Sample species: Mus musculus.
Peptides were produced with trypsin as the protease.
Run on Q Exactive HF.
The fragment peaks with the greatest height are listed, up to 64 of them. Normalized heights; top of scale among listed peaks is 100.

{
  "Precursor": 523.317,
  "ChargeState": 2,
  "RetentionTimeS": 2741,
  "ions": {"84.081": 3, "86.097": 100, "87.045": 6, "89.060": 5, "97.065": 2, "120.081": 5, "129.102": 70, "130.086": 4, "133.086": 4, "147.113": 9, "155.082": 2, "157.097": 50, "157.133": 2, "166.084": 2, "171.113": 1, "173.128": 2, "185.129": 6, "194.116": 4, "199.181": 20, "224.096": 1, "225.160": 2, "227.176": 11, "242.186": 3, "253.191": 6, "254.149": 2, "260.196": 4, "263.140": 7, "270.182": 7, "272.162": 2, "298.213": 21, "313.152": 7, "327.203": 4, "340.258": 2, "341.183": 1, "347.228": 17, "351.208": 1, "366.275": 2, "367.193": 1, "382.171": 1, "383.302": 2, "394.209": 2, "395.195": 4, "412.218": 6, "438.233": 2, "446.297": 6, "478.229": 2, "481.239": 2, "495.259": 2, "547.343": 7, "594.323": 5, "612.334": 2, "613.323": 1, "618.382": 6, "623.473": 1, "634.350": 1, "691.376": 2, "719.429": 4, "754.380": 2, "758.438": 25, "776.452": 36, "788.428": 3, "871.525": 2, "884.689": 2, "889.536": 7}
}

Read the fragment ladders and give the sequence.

Precursor m/z 523.317 at 2+ works out to 1044.619 Da neutral mass.

y series read C-terminus first; origin at water plus a proton (19.018):
y1 147.113: +128.095 = K
y2 260.196: +113.083 = L/I
y3 347.228: +87.032 = S
y4 446.297: +99.069 = V
y5 547.343: +101.046 = T
y6 618.382: +71.039 = A
y7 719.429: +101.047 = T
y8 776.452: +57.023 = G
y9 889.536: +113.084 = L/I
Delta (MH+ - last y): 156.09 = a gap that fits R, or G + V (order open)

b series, reading in from the N-terminus, initial value a proton (1.007):
b ion 157.097: +156.090 = a gap that fits R, or G + V (order open)
b ion 270.182: +113.085 = L/I
b ion 327.203: +57.021 = G

From these steps alone: {156.090}LGTATVSLK. Mass does not tell L from I, so L stands for either.

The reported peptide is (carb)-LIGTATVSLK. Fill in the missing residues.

Gap 156.090 -> (carb)-L (156.090)
Calculated mass 1044.618 Da; observed 1044.619 Da.

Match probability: 0.90
Fragment annotation:
imm(K-NH3): 84.081
imm(L/I): 86.097
a1: 129.102
y1-NH3: 130.086
y1: 147.113
b1: 157.097
internal IG: 171.113
a2: 242.186
internal IGT-H2O: 254.149
y2: 260.196
b2: 270.182
internal IGT: 272.162
b3: 327.203
y3: 347.228
y4: 446.297
y5: 547.343
y6: 618.382
y7: 719.429
y8-H2O: 758.438
y8: 776.452
y9-H2O: 871.525
y9: 889.536